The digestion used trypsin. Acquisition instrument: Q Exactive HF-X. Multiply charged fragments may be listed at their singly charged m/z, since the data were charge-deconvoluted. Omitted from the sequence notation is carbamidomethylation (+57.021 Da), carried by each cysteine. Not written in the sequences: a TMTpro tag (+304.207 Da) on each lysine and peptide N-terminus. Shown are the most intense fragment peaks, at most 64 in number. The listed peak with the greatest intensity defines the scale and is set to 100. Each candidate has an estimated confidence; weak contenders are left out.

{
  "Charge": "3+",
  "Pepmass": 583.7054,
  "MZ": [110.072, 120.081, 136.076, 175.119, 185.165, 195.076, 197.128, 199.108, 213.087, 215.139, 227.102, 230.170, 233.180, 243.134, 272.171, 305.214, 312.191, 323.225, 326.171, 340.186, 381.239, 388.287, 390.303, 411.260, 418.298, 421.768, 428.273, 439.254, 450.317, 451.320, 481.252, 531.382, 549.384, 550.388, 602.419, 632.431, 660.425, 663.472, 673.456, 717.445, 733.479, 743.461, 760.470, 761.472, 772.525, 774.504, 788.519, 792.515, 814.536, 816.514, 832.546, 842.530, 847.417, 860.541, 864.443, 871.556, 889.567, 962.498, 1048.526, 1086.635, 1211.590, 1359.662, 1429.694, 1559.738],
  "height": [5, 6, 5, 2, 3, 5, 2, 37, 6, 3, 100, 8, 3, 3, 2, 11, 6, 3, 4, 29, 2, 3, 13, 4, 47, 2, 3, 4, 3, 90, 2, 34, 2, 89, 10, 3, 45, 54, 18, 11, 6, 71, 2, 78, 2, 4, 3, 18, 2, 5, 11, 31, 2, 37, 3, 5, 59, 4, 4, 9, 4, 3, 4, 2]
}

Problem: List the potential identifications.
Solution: IIETVPEIVK
Certainty: 99%

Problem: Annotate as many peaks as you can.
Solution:
197.128	int. VP
199.108	int. PE-CO
215.139	int. IE-CO
227.102	int. PE
243.134	int. IE
305.214	whole tag
326.171	int. VPE
340.186	int. PEI
390.303	a1
418.298	b1
439.254	int. VPEI
451.320	y1
531.382	b2
550.388	y2
632.431	a3
660.425	b3
663.472	y3
733.479	a4
743.461	b4-H2O
761.472	b4
774.504	y4-H2O
792.515	y4
832.546	a5
842.530	b5-H2O
860.541	b5
871.556	y5-H2O
889.567	y5
1086.635	b7

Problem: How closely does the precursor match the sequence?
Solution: The theoretical value, m/z 583.7054, yields a relative error of -0.1 ppm.

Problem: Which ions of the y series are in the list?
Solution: y1, y2, y3, y4 and y5.